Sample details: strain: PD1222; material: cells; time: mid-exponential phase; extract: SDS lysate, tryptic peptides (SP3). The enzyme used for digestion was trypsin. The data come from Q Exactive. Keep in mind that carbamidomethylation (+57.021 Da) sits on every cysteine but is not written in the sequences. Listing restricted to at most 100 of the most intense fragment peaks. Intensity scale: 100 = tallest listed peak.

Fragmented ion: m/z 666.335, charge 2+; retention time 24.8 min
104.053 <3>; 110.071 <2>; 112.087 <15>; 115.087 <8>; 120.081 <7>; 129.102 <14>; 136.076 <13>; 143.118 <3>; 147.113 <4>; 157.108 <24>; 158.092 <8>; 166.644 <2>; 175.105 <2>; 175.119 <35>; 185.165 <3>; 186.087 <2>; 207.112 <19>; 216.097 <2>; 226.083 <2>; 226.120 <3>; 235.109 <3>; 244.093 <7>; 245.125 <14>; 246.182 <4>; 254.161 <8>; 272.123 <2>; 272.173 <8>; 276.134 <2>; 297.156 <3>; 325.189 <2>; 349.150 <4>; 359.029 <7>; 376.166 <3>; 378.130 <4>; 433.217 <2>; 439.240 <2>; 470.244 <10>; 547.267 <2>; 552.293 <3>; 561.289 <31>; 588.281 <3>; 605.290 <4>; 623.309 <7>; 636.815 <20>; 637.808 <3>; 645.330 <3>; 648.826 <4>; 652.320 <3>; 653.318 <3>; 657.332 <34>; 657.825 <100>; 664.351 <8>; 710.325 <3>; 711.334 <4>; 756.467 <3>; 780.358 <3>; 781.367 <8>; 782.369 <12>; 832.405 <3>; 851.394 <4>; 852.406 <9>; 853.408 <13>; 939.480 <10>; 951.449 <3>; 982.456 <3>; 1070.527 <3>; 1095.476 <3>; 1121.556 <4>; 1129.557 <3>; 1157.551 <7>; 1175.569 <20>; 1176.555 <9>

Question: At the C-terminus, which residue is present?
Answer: R (arginine).

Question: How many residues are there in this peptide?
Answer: It has 11 residues.

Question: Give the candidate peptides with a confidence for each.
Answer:
  RPQGPQFQMSR | very strong

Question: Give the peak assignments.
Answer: 104.053 -> immonium M, 112.087 -> immonium R-NH3, 120.081 -> immonium F, 157.108 -> y1-H2O, 158.092 -> y1-NH3, 175.119 -> y1, 186.087 -> internal QG, 226.120 -> internal PQ, 245.125 -> y2-NH3, 254.161 -> b2, 276.134 -> internal QF, 376.166 -> y3-NH3, 439.240 -> b4, 470.244 -> b8 2+, 588.281 -> y10 2+, 657.332 -> precursor-H2O 2+, 657.825 -> precursor-NH3 2+, 664.351 -> b6, 939.480 -> b8, 1070.527 -> b9, 1129.557 -> a10, 1157.551 -> b10, 1175.569 -> y10

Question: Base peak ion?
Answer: m/z 657.825 is labelled precursor-NH3 2+, which refers to the whole peptide after loss of ammonia.

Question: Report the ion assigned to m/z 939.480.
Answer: The peak at m/z 939.480 is b8: the first 8 residues (RPQGPQFQ), charge 1+.

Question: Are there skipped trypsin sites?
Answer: None were missed.

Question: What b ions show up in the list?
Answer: b2, b4, b6, b8, b9 and b10.